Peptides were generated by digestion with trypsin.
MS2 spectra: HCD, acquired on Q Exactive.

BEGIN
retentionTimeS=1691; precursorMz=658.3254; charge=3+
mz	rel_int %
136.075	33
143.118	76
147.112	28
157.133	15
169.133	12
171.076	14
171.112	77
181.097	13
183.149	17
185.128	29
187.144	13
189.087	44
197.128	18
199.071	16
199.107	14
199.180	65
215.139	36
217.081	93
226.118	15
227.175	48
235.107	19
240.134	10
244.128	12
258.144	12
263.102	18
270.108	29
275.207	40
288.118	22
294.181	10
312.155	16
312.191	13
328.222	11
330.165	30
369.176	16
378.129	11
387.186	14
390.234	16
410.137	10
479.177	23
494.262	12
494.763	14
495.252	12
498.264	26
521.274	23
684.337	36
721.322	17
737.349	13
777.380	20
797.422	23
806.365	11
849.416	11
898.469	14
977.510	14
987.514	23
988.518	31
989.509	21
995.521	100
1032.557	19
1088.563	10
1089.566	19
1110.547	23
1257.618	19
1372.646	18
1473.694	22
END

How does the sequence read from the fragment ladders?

Given a precursor m/z of 658.3254 and a charge of 3+, the neutral mass equals 1971.954 Da.

y ladder, starting at 19.018 for water plus a proton, read from the C-terminus:
y1 147.112: +128.094 = K
y2 275.207: +128.095 = K
y3 390.234: +115.027 = D
y4 521.274: +131.040 = M
y5 684.337: +163.063 = Y
y6 797.422: +113.085 = L/I
y7 898.469: +101.047 = T
y8 995.521: +97.052 = P
y9 1110.547: +115.026 = D
y10 1257.618: +147.071 = F
y11 1372.646: +115.028 = D
y12 1473.694: +101.048 = T
What remains between the final y ion and the whole peptide (MH+)? 499.27 = unidentified residues

b ladder as read from the N-terminus, with a proton (1.007) as the base:
b2 171.112: +170.105 = a gap that fits A + V, or G + L/I (order open)
b3 258.144: +87.032 = S
b4 387.186: +129.042 = E

From b 387.186, y 1473.694 and the neutral mass: 113.09 = L/I

What the steps support is (170.105 Da)SELTDFDPTLYMDKK; they leave the rest open. L = Leu or Ile.

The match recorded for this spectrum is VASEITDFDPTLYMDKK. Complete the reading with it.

- VA: calculated 170.106, observed 170.105
Total: 1971.950 Da calculated, 1971.954 Da from the precursor.

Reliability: 0.99
Labelled peaks: {"147.11": "y1", "275.21": "y2", "390.23": "y3", "521.27": "y4", "684.34": "y5", "797.42": "y6", "898.47": "y7", "995.52": "y8", "498.26": "y8++", "1110.55": "y9", "1257.62": "y10", "1372.65": "y11", "1473.69": "y12", "737.35": "y12++", "171.11": "b2", "258.14": "b3", "387.19": "b4", "977.51": "y8-H2O", "240.13": "b3-H2O", "369.18": "b4-H2O", "143.12": "a2", "181.10": "internal PT-H2O", "187.14": "internal IT-CO", "189.09": "internal SE-CO", "197.13": "internal IT-H2O", "199.07": "internal SE-H2O", "199.11": "internal PT", "215.14": "internal IT", "217.08": "internal SE", "235.11": "internal DF-CO", "244.13": "internal DK", "263.10": "internal DF", "270.11": "internal ASE-H2O", "288.12": "internal ASE", "294.18": "internal PTL-H2O", "312.16": "internal SEI-H2O", "312.19": "internal PTL", "330.17": "internal SEI", "378.13": "internal DFD", "410.14": "internal YMD", "479.18": "internal TDFD", "721.32": "internal PTLYMD", "136.08": "Y immonium"}